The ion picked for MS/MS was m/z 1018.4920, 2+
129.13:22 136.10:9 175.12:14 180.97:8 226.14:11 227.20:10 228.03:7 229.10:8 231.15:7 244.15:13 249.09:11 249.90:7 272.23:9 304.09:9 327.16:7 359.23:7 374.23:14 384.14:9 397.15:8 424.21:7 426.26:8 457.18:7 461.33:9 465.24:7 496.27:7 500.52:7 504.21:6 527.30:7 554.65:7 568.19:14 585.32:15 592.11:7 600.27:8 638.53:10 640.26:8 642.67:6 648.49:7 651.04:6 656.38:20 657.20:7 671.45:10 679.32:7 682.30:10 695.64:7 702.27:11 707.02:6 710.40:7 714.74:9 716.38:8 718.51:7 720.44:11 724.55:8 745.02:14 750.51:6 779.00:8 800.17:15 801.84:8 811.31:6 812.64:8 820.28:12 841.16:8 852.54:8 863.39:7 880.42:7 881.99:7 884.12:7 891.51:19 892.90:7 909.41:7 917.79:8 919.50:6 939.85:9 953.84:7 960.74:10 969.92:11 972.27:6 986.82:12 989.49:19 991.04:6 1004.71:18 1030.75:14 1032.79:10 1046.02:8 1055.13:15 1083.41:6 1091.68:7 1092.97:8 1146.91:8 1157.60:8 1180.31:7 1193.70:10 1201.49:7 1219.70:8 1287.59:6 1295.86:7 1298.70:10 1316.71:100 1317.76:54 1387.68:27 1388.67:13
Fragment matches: 175.12 -> y1; 820.28 -> y8; 891.51 -> y9; 1004.71 -> y10; 1091.68 -> y11; 1219.70 -> y12; 1316.71 -> y13; 1387.68 -> y14; 720.44 -> b7; 229.10 -> y2-NH3; 716.38 -> y7-NH3; 1298.70 -> y13-H2O; 504.21 -> b5-NH3; 702.27 -> b7-H2O; 374.23 -> b4 or y3; 1317.76 -> y13 isotope; 1388.67 -> y14 isotope
Likeliest peptide: TSANM(+15.99)KAPQSLASSNSAQAR (0.99)
PTMs: oxidation on M5
Chemical formula: C80H138N28O32S
Intensity explained: 32%
Bond coverage: 8 of 19
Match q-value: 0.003
Protein: Neuronal migration protein doublecortin (Dcx, Q9ESI7)
Residues: 152-171
Protein's organism: Rattus norvegicus
Measured neutral mass: 2034.969 Da
Order not fixed by the main ion series: T1-K6, S13-A19

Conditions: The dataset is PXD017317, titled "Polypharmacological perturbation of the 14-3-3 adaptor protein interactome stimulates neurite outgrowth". This sample is of Rattus norvegicus origin. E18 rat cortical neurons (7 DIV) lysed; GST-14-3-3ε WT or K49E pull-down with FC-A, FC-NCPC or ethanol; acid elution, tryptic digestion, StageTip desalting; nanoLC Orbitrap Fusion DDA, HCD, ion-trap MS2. Sample details: material: cortical neuron lysate; time: 7 days in vitro; extract: GST-14-3-3 epsilon pull-down. Protein cleavage by trypsin. The spectra were recorded on Orbitrap Fusion. Fragment tolerance: 0.5 m/z.